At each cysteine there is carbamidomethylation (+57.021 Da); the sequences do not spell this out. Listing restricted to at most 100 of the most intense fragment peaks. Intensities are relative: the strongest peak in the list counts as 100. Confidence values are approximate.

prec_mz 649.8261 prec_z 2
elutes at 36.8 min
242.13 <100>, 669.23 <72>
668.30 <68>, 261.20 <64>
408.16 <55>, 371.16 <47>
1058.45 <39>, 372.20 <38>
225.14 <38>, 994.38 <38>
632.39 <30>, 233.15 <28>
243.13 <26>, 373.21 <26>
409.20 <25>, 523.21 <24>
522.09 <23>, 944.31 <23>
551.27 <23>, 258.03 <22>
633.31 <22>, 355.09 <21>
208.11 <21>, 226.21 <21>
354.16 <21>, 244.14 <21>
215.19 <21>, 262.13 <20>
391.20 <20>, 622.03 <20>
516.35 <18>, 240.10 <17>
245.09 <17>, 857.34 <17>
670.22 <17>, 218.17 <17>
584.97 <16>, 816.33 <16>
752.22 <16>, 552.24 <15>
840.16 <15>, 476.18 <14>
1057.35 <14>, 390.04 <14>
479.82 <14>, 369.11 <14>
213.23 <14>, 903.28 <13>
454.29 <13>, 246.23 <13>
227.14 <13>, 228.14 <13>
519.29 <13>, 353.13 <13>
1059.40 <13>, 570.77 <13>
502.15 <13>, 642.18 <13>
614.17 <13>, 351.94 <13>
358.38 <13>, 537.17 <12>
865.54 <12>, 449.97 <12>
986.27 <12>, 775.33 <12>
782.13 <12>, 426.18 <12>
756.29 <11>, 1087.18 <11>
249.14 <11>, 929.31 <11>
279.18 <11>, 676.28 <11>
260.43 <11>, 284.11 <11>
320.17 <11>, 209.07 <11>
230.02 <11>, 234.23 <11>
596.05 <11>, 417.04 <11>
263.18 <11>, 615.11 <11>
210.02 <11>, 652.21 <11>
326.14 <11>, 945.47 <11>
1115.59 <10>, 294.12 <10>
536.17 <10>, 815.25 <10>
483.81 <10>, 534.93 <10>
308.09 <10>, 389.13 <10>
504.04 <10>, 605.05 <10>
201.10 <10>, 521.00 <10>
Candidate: LQELM(+15.99)PYFNK
Reliability: probable, 95%
Formula: C60H91N13O17S
Calculated monoisotopic mass: 1297.6377 Da
Source protein: Uncharacterized ABC transporter extracellular-binding protein YurO (yurO, O32156)
Location: 238-247
Protein's organism: Bacillus subtilis
Order taken from the database: L1-Q2, P6-Y7, N9-K10
Fragment assignments: [(261.20, "y2"), (408.16, "y3"), (668.30, "y5"), (815.25, "y6"), (242.13, "b2"), (371.16, "b3"), (391.20, "y3-NH3"), (225.14, "b2-NH3"), (353.13, "b3-H2O"), (354.16, "b3-NH3")]

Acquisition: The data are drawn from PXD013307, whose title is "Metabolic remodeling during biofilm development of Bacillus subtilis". Sample organism: Bacillus subtilis subsp. subtilis NCIB 3610 = ATCC 6051 = DSM 10. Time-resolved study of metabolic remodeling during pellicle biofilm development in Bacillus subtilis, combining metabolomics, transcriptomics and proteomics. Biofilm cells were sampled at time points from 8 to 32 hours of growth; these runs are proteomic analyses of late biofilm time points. Recorded for this sample: strain: NCIB 3610; material: pellicle biofilm cells; time: 28 h. The peptides come from proteins digested with trypsin. Fragmentation used: HCD. Fragment tolerance: 0.5 m/z.